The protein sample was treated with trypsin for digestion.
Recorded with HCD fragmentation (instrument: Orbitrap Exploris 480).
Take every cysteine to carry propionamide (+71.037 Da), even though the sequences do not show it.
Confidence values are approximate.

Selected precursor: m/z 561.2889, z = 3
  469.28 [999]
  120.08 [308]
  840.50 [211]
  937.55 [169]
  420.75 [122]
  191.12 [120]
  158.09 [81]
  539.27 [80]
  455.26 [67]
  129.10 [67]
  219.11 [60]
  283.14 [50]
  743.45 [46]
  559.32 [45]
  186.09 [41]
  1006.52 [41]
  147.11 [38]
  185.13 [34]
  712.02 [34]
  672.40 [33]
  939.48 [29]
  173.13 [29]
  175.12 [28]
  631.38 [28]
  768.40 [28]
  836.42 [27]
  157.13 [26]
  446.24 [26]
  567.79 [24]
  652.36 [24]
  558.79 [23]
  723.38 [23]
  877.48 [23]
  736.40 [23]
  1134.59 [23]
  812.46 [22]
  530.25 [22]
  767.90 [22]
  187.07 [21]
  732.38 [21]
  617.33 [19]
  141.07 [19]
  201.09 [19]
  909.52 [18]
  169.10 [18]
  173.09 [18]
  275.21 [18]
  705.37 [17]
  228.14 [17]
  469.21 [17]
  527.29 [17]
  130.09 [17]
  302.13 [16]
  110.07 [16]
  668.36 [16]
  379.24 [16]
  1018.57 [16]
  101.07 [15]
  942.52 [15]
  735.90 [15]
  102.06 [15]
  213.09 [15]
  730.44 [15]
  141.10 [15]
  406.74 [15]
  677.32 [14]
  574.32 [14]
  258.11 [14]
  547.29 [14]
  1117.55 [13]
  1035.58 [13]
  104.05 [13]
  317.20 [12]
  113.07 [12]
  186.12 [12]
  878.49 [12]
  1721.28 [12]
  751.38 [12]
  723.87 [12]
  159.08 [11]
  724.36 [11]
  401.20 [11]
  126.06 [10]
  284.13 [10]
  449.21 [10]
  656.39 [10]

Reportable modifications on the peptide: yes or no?
Yes. To be listed: oxidation on M8.

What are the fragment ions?
| m/z | ion |
|---|---|
| 101.07 | imm Q |
| 102.06 | imm E |
| 104.05 | imm M |
| 120.08 | imm F |
| 129.10 | y1-H2O |
| 130.09 | y1-NH3 |
| 147.11 | y1 |
| 191.12 | a2 |
| 219.11 | b2 |
| 275.21 | y2 |
| 401.20 | int AETV |
| 449.21 | b4 |
| 530.25 | b5-H2O |
| 558.79 | y9-H2O++ |
| 567.79 | y9++ |
| 617.33 | y10++ |
| 631.38 | y5 |
| 723.38 | y12-H2O++ |
| 723.87 | y12-NH3++ |
| 730.44 | y6 |
| 732.38 | y12++ |
| 735.90 | y13-CH4SO++ |
| 736.40 | y13-CH4SO++ 13C |
| 767.90 | y13++ |
| 768.40 | y13++ 13C |
| 877.48 | y7 |
| 1006.52 | y8 |
| 1117.55 | y9-NH3 |
| 1134.59 | y9 |

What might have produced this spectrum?
FAETVQEM(+15.99)VNELKK, probability 99%
Likely interfering peptide: NAPPALLEAAR/2 at m/z 561.82, with y1 175.12, b2 186.09, b3 283.14, y3 317.20, y5 559.32, y6 672.40, y7 743.45, y9 937.55